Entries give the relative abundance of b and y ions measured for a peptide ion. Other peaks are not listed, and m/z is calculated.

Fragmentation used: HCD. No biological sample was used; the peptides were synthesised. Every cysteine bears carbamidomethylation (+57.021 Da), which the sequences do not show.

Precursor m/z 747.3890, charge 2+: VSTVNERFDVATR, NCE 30
175.119=31.01% y_1,
187.108=2.00% b_2,
276.167=6.00% y_2,
288.155=4.00% b_3,
347.204=8.00% y_3,
432.738=29.00% y_7^2,
446.272=100.00% y_4,
497.259=3.00% y_8^2,
554.281=2.00% y_9^2,
561.299=5.00% y_5,
654.339=5.00% y_11^2,
697.855=2.00% y_12^2,
708.367=11.00% y_6,
786.410=6.00% b_7,
864.469=2.00% y_7,
933.479=2.00% b_8,
1048.506=89.01% b_9,
1147.574=6.00% b_10,
1218.611=8.00% b_11,
1319.659=11.00% b_12

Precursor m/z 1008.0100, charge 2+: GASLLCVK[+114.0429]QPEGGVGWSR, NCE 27
175.119=3.00% y_1,
216.098=4.00% b_3,
262.151=4.00% y_2,
329.182=10.00% b_4,
442.266=8.00% b_5,
448.230=2.00% y_3,
505.252=12.00% y_4,
602.297=6.00% b_6,
657.831=2.00% y_11^2,
661.342=3.00% y_6,
701.365=8.00% b_7,
718.363=16.00% y_7,
787.381=12.00% y_13^2,
843.923=7.00% y_14^2,
847.406=2.00% y_8,
900.465=3.00% y_15^2,
943.503=21.00% b_8,
944.458=100.00% y_9,
979.499=3.00% y_17^2,
1071.562=21.00% b_9,
1072.517=38.99% y_10,
1314.655=37.99% y_11,
1413.723=17.00% y_12,
1573.754=26.00% y_13,
1686.838=3.00% y_14

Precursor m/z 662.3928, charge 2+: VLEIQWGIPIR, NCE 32
175.119=15.00% y_1,
213.160=83.01% b_2,
288.203=2.00% y_2,
342.202=70.02% b_3,
385.256=87.01% y_3,
435.253=2.00% y_7^2,
455.286=8.00% b_4,
498.340=12.00% y_4,
555.361=81.98% y_5,
583.345=3.00% b_5,
741.441=100.00% y_6,
769.424=2.00% b_6,
826.446=4.00% b_7,
869.499=83.98% y_7,
982.583=46.00% y_8,
1111.626=58.98% y_9,
1224.710=5.00% y_10

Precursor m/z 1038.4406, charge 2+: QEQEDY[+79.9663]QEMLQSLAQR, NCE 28
175.119=34.01% y_1,
258.108=31.01% b_2,
303.178=30.00% y_2,
374.215=66.02% y_3,
386.167=15.00% b_3,
487.299=23.00% y_4,
574.331=100.00% y_5,
702.389=85.99% y_6,
815.473=79.98% y_7,
873.266=11.00% b_6,
946.514=62.01% y_8,
1075.556=58.01% y_9,
1203.615=36.01% y_10,
1446.645=23.00% y_11,
1561.672=21.00% y_12

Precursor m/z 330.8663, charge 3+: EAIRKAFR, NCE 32
175.119=81.01% y_1,
197.116=4.00% y_3^2,
201.087=1.00% b_2,
261.163=2.00% y_4^2,
322.187=77.98% y_2,
335.206=2.00% b_6^2,
339.214=100.00% y_5^2,
393.224=66.99% y_3,
395.756=77.00% y_6^2,
408.740=3.00% b_7^2,
431.275=62.99% y_7^2,
521.319=30.00% y_4

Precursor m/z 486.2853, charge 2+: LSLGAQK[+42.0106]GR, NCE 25
201.123=29.00% b_2,
232.140=9.00% y_2,
301.174=4.00% y_5^2,
314.207=2.00% b_3,
329.685=4.00% y_6^2,
371.229=4.00% b_4,
386.227=85.01% y_7^2,
402.246=12.00% y_3,
429.743=15.00% y_8^2,
442.266=4.00% b_5,
530.305=25.00% y_4,
570.325=1.00% b_6,
601.342=21.00% y_5,
658.363=100.00% y_6,
740.430=2.00% b_7,
771.447=39.99% y_7,
858.479=26.00% y_8

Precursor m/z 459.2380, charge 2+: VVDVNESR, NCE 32
175.119=5.00% y_1,
199.144=15.00% b_2,
262.151=12.00% y_2,
314.171=8.00% b_3,
391.194=3.00% y_3,
505.237=14.00% y_4,
604.305=27.00% y_5,
719.332=100.00% y_6,
818.400=21.00% y_7